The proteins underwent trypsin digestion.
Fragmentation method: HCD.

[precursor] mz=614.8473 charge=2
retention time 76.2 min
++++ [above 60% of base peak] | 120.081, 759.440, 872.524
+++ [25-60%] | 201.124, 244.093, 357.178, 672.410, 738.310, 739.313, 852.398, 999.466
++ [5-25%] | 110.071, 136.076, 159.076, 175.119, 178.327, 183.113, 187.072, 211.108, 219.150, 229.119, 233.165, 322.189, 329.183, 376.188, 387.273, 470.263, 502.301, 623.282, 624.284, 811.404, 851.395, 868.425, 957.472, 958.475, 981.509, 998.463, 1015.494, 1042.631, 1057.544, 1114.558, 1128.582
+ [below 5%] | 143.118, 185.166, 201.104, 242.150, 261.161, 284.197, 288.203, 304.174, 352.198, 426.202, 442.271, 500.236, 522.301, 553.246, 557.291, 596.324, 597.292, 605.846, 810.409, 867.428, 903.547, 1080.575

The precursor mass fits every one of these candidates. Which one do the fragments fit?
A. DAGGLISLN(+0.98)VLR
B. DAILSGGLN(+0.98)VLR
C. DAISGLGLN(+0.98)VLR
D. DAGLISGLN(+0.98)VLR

D, sequence DAGLISGLN(+0.98)VLR. For the b and y ions, the match counts are 7 for A, 8 for B, 8 for C and 13 for D.

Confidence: secure, 99%
Ions assigned:
| m/z | ion |
|---|---|
| 175.12 | y1 |
| 288.20 | y2 |
| 387.27 | y3 |
| 502.30 | y4 |
| 672.41 | y6 |
| 759.44 | y7 |
| 872.52 | y8 |
| 1042.63 | y10 |
| 187.07 | b2 |
| 244.09 | b3 |
| 357.18 | b4 |
| 470.26 | b5 |
| 557.29 | b6 |
| 159.08 | a2 |
| 329.18 | a4 |
| 442.27 | a5 |
| 605.85 | prec-18^2+ |
| 242.15 | internal AGL |
| 284.20 | internal GLI |